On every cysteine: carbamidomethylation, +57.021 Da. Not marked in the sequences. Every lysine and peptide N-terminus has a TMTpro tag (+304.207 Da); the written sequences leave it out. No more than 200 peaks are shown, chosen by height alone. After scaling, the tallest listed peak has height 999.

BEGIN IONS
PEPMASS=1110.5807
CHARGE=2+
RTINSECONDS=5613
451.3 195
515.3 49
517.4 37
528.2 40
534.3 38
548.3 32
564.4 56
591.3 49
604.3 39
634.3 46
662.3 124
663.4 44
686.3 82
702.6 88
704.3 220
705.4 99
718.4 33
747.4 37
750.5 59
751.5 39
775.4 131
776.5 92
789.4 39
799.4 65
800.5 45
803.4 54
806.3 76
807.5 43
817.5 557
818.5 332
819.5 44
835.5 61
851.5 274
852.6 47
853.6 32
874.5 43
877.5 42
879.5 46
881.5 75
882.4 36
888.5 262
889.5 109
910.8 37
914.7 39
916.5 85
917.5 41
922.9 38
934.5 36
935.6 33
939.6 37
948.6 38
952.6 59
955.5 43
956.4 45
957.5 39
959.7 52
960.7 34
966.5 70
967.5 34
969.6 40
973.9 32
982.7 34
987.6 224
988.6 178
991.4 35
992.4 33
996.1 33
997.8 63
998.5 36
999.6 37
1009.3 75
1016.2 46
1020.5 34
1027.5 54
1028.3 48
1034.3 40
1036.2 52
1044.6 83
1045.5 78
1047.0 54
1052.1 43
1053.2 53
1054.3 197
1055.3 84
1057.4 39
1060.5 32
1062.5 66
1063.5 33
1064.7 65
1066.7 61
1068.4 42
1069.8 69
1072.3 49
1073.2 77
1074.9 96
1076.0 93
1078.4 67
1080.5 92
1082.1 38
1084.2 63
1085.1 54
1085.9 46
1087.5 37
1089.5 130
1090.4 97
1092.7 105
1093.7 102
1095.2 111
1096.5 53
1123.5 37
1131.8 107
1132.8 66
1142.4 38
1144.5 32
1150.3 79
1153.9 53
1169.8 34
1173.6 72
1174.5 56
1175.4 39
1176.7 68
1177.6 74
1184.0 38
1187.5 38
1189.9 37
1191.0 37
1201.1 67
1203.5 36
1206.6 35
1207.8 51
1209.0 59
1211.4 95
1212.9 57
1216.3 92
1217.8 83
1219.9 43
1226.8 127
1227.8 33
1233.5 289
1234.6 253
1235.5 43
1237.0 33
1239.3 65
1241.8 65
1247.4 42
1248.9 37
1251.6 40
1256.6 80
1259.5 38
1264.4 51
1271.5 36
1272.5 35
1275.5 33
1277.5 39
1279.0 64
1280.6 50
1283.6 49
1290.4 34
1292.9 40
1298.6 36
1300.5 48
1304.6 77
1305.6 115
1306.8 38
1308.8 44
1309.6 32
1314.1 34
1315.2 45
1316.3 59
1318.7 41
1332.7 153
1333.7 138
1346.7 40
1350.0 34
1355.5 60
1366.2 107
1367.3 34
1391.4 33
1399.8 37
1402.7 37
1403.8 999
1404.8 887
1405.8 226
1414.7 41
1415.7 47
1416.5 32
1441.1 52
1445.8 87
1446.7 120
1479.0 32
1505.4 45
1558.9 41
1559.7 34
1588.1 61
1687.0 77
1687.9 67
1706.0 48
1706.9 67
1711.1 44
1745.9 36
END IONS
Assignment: GNWLLVGSPWSGFPENR (90%)
Molecular formula: C97[13C]7H151N25[15N]2O27 | Calculated mass: 2219.1448 Da | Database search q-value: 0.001 | Protein match: Integrin alpha-2 (ITGA2, P17301) | Residues: 60-76 | Neutral mass: 2219.147 Da
Matched peaks: {"1233.5": "y11", "888.5": "b5", "1234.6": "y11 isotope", "987.6": "b6", "988.6": "b6 isotope", "1332.7": "y12", "1333.7": "y12 isotope", "775.4": "b4", "1089.5": "y9", "662.3": "y5 or b3", "889.5": "b5 isotope", "1090.4": "y9 isotope", "1445.8": "y13", "1044.6": "b7", "806.3": "y7", "515.3": "y4", "1706.0": "b13", "634.3": "a3", "807.5": "y7 isotope", "969.6": "b6-H2O"}

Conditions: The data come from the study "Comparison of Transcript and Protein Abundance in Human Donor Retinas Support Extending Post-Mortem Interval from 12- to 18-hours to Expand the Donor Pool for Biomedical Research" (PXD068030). Species sampled: Homo sapiens. Sample details: material: retina (macular punch inferior to fovea); mixed in multiplex: post-mortem interval 12 h and 18 h, 7 donors; fraction: high pH fraction 33% acetonitrile. The digestion used trypsin. Fragmentation by CID; spectra measured on Orbitrap Eclipse. The fragment scans are low resolution (about ±0.5 m/z).